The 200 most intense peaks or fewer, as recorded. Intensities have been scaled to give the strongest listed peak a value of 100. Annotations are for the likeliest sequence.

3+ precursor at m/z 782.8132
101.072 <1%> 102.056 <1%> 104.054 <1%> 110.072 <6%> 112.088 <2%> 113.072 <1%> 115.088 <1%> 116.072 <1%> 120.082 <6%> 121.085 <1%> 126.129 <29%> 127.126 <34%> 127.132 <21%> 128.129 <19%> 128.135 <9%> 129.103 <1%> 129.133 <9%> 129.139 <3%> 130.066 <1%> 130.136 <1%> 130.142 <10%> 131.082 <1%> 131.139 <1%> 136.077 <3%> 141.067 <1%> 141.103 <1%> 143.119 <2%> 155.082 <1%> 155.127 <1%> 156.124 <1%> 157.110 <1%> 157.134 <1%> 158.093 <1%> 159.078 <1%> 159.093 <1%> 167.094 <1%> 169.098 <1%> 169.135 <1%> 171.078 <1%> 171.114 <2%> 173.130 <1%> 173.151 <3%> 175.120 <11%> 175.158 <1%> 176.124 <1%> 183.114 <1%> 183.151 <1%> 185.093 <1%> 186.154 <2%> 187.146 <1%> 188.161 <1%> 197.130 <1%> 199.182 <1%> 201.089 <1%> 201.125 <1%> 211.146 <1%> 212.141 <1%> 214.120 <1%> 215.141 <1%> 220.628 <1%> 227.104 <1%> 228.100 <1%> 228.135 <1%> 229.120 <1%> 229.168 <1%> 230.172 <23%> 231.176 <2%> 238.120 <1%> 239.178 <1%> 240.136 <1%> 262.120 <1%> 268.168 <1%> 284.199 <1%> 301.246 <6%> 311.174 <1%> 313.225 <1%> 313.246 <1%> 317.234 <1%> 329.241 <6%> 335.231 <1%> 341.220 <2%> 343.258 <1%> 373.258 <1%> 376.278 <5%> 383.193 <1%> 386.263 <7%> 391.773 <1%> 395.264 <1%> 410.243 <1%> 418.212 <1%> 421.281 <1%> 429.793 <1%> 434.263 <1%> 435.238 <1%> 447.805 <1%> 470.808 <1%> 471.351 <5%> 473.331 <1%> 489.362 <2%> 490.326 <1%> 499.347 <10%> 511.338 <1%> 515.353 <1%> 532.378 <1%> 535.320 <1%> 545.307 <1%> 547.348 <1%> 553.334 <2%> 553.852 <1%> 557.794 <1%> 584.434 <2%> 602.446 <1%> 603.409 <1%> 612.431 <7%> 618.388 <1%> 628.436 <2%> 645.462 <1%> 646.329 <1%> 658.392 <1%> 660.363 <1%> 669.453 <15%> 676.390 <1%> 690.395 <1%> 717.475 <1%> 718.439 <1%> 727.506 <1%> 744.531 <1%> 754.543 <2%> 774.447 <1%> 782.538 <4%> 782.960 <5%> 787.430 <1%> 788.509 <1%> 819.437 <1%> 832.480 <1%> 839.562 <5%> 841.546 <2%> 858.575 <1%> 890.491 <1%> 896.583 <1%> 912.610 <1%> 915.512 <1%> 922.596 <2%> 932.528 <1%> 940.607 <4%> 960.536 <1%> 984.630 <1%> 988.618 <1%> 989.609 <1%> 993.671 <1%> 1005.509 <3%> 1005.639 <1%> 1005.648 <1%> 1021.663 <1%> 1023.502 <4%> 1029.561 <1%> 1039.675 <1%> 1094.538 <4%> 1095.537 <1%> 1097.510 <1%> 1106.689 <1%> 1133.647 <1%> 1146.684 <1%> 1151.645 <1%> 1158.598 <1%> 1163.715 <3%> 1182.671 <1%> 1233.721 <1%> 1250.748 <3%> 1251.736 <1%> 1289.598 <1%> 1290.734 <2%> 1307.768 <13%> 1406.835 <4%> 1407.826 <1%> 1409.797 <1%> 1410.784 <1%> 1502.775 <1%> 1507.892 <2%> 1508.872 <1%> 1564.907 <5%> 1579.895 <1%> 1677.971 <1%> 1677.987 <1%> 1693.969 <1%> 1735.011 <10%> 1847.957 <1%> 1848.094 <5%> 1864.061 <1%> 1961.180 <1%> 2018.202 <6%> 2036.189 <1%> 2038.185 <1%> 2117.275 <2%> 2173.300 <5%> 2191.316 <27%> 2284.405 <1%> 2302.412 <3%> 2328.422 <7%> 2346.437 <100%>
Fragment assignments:
ion	m/z
imm. R-17	112.088
imm. F	120.082
imm. F M+1	121.085
tag reporter	126.129
tag reporter	127.126
tag reporter	127.132
tag reporter	128.129
tag reporter	128.135
tag reporter	129.133
tag reporter	129.139
tag reporter	130.136
tag reporter	130.142
internal GT-28	131.082
tag reporter	131.139
internal GT-18	141.067
internal GL-28	143.119
y_1-18	157.110
y_1-17	158.093
internal GT	159.078
internal GL	171.114
internal TV-28	173.130
y_1	175.120
y_1 M+1	176.124
internal TV-18	183.114
internal TV	201.125
internal NV	214.120
internal GIG	228.135
cleaved tag	230.172
cleaved tag M+1	231.176
internal FN	262.120
internal GLL	284.199
a_1	301.246
b_1	329.241
internal GLLG	341.220
b_2	386.263
y_5-17(2+)	421.281
y_5(2+)	429.793
a_3	471.351
b_3	499.347
y_2-17	515.353
y_2	532.378
y_7(2+)	553.852
a_4	584.434
b_4	612.431
y_3-17	628.436
y_3	645.462
b_5	669.453
y_4-17	727.506
y_4	744.531
y_13-17(2+)	774.447
b_7	839.562
y_5-17	841.546
y_5	858.575
a_8	912.610
b_8-18	922.596
b_8	940.607
y_6-17	988.618
y_6	1005.639
b_9-18	1021.663
b_9	1039.675
y_7	1106.689
y_8-17	1146.684
y_8	1163.715
y_9-17	1233.721
y_9	1250.748
y_10-17	1290.734
y_10	1307.768
y_11	1406.835
y_12	1507.892
y_13	1564.907
y_14	1677.987
y_15	1735.011
y_16	1848.094
y_17	1961.180
y_18	2018.202
precursor	2346.437
Proposed peptide: (tmt)-VGLLGIGTVGSGTFNVLK(tmt)R
How sure: firm
Modifications: a TMT 6/10/11-plex tag on the N-terminus and a TMT 6/10/11-plex tag on K18
Chemical formula: C101[13C]8H186N26[15N]2O28
Theoretical neutral mass: 2345.4200 Da
Matched intensity: 73%
Cleavages seen: 18 of 18
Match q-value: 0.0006
Protein match: Homoserine dehydrogenase (thrA, Q0K9F8)
Protein positions: 6-24
Organism: Cupriavidus necator
Observed mass: 2345.418 Da
Residues whose order the peaks leave open: none

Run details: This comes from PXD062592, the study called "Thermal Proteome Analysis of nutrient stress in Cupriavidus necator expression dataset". This one is from Cupriavidus necator H16. The sample: strain: H16; material: cells. Peptides were produced with trypsin as the protease. Mass spectrometer used: Q Exactive. Note that fragments of known charge are reported as if singly charged.